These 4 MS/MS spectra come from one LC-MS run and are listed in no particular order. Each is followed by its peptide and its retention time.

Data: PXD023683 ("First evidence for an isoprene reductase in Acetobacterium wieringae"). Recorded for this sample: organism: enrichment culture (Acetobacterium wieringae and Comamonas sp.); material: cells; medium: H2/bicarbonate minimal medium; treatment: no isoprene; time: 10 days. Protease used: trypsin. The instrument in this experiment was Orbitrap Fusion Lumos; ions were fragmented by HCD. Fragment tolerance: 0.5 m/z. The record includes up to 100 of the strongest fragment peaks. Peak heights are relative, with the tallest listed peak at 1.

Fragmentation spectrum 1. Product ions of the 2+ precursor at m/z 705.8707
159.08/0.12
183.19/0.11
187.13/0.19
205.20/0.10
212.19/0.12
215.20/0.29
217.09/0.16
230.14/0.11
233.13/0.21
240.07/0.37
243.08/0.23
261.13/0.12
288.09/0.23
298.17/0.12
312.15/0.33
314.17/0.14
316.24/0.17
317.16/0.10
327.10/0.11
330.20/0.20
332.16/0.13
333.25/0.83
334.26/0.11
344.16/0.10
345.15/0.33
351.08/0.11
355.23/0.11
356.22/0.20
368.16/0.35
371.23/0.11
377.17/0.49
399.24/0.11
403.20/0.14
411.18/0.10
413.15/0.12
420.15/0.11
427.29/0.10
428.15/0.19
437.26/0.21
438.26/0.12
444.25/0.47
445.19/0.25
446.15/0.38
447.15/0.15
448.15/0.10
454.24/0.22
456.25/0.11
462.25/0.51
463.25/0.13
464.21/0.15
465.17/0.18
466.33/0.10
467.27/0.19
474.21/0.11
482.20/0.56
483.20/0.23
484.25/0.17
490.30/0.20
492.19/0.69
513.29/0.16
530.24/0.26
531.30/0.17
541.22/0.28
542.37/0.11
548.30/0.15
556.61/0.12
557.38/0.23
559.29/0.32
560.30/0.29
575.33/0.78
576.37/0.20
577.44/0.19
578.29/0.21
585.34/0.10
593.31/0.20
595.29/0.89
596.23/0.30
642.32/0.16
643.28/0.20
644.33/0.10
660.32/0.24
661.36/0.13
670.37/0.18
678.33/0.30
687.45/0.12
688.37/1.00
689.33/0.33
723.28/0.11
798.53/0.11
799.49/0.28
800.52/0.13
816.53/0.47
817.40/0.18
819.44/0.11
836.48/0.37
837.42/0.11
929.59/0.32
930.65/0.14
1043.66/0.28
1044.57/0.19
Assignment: (-17.03)-QQQNLQLLEWK [secure]
Annotation: 688.37: y(5), 595.29: b(5), 333.25: y(2), 575.33: y(4), 482.20: b(4), 462.25: y(3), 816.53: y(6), 836.48: b(7), 240.07: b(2), 368.16: b(3), 689.33: y(5) M+1, 929.59: y(7), 596.23: b(5) M+1, 799.49: y(6)-NH3, 1043.66: y(8), 483.20: b(4) M+1, 454.24: a(4), 578.29: b(5)-NH3, 576.37: y(4) M+1, 1044.57: y(8) M+1, 817.40: y(6) M+1, 670.37: y(5)-H2O, 465.17: b(4)-NH3, 464.21: b(4)-H2O, 930.65: y(7) M+1, 800.52: y(6)-NH3 M+1, 463.25: y(3) M+1, 159.08: imm(W), 212.19: a(2), 723.28: b(6), 837.42: b(7) M+1, 351.08: b(3)-NH3, 819.44: b(7)-NH3
Elution time: 39.6 minutes

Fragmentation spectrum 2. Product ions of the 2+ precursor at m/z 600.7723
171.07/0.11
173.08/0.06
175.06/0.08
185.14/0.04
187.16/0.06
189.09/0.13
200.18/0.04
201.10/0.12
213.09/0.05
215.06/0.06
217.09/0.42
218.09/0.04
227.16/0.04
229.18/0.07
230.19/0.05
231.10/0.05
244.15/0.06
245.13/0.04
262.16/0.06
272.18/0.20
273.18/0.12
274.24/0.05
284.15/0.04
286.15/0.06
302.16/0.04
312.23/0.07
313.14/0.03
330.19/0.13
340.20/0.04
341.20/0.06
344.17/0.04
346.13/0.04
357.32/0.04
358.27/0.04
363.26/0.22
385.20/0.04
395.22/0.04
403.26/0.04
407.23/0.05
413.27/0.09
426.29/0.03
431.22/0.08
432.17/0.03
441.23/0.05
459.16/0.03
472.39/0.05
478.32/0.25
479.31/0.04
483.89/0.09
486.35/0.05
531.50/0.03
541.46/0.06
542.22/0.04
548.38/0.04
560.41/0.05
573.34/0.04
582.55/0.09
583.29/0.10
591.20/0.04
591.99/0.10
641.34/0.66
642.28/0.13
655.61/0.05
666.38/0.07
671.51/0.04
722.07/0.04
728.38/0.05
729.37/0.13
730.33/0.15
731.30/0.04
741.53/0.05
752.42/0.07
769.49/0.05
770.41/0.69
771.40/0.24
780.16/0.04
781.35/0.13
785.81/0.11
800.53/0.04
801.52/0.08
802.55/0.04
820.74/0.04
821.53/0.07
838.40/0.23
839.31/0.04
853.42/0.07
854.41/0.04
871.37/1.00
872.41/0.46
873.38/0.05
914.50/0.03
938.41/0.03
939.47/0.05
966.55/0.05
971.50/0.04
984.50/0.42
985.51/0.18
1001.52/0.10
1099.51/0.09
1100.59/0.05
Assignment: TDLTEYDTSR [secure]
Annotation: 871.37: y(7), 770.41: y(6), 641.34: y(5), 872.41: y(7) M+1, 984.50: y(8), 217.09: b(2), 478.32: y(4), 771.40: y(6) M+1, 838.40: b(7), 363.26: y(3), 985.51: y(8) M+1, 189.09: a(2), 330.19: b(3), 642.28: y(5) M+1, 591.99: p-H2O++, 413.27: b(4)-H2O, 483.89: y(8)-H2O++, 1099.51: y(9), 175.06: y(1), 431.22: b(4), 853.42: y(7)-H2O, 312.23: b(3)-H2O, 752.42: y(6)-H2O, 244.15: y(2)-H2O, 262.16: y(2), 939.47: b(8), 560.41: b(5), 1100.59: y(9) M+1, 966.55: y(8)-H2O, 839.31: b(7) M+1, 479.31: y(4) M+1, 403.26: a(4), 302.16: a(3)
Elution time: 26.4 minutes

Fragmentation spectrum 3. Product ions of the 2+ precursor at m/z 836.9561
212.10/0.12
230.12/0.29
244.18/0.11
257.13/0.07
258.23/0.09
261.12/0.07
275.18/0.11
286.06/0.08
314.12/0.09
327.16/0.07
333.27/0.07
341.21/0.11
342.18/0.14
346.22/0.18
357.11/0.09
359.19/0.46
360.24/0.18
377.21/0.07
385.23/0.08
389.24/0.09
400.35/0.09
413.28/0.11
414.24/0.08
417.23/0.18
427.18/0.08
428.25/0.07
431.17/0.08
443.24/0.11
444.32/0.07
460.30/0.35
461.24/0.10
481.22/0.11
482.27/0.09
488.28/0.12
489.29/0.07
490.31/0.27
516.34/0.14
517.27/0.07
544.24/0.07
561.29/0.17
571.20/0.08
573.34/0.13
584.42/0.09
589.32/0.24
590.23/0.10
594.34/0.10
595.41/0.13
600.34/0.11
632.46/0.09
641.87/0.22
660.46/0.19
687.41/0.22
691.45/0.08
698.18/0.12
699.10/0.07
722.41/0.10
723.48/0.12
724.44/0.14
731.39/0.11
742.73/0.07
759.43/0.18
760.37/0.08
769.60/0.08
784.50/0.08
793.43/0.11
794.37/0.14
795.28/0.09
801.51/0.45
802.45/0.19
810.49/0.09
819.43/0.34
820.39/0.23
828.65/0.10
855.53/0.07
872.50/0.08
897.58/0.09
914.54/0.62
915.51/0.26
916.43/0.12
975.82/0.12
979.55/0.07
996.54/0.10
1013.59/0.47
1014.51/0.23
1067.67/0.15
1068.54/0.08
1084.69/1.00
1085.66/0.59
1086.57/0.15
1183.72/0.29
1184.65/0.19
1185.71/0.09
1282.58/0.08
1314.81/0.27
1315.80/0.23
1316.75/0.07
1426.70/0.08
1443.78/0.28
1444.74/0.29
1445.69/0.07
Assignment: TKEMVAVLNNINAQK [secure]
Annotation: 1084.69: y(10), 914.54: y(8), 1085.66: y(10) M+1, 1013.59: y(9), 359.19: b(3), 801.51: y(7), 460.30: y(4), 1444.74: y(13) M+1, 230.12: b(2), 1183.72: y(11), 1443.78: y(13), 490.31: b(4), 1314.81: y(12), 915.51: y(8) M+1, 589.32: b(5), 1315.80: y(12) M+1, 1014.51: y(9) M+1, 687.41: y(6), 660.46: b(6), 802.45: y(7) M+1, 1184.65: y(11) M+1, 759.43: b(7), 346.22: y(3), 561.29: a(5), 1067.67: y(10)-NH3, 342.18: b(3)-NH3, 573.34: y(5), 212.10: b(2)-H2O, 443.24: y(4)-NH3, 341.21: b(3)-H2O, 275.18: y(2), 590.23: b(5) M+1, 722.41: y(13)++, 996.54: y(9)-NH3, 461.24: y(4) M+1, 258.23: y(2)-NH3, 632.46: a(6), 872.50: b(8), 1068.54: y(10)-NH3 M+1, 571.20: b(5)-H2O, 760.37: b(7) M+1, 1426.70: y(13)-NH3, 855.53: b(8)-NH3, 257.13: y(2)-H2O
Elution time: 31.5 minutes

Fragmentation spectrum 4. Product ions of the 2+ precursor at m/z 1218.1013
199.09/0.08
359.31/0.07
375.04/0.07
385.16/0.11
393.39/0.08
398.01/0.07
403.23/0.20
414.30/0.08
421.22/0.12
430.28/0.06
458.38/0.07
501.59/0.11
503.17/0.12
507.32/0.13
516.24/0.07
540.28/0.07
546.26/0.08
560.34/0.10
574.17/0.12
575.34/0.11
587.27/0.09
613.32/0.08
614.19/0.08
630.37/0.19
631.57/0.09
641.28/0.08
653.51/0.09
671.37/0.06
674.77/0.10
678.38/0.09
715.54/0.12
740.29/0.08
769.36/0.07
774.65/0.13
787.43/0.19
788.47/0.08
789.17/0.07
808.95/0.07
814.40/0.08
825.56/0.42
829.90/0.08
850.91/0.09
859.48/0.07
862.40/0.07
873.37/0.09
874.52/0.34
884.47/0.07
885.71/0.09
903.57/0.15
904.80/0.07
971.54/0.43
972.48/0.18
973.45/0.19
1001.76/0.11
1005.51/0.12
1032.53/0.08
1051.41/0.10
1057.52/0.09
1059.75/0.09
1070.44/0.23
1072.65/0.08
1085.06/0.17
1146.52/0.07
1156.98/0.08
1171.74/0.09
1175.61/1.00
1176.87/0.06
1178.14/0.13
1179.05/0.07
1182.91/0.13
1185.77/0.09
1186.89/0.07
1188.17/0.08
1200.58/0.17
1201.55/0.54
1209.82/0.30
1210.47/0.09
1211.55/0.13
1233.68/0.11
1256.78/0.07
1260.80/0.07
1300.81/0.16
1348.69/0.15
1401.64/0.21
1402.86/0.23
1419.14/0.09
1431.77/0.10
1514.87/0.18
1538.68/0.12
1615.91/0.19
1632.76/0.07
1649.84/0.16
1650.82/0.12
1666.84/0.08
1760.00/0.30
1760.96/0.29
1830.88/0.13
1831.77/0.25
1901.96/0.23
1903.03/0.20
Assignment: EGAYIAAGSTITDDVPEDSLAIAR [secure]
Annotation: 971.54: y(9), 874.52: y(8), 1760.00: y(17), 1760.96: y(17) M+1, 1070.44: y(10), 1901.96: y(19), 1401.64: y(13), 1903.03: y(19) M+1, 403.23: b(4)-H2O, 1615.91: y(15), 630.37: y(6), 972.48: y(9) M+1, 1514.87: y(14), 1300.81: y(12), 903.57: b(10)-H2O, 1830.88: y(18), 715.54: b(8)-H2O, 421.22: b(4), 587.27: b(6)-H2O, 1185.77: y(11), 393.39: a(4), 613.32: y(6)-NH3, 359.31: y(3), 1186.89: y(11) M+1, 516.24: b(5)-H2O, 430.28: y(4)
Elution time: 36.7 minutes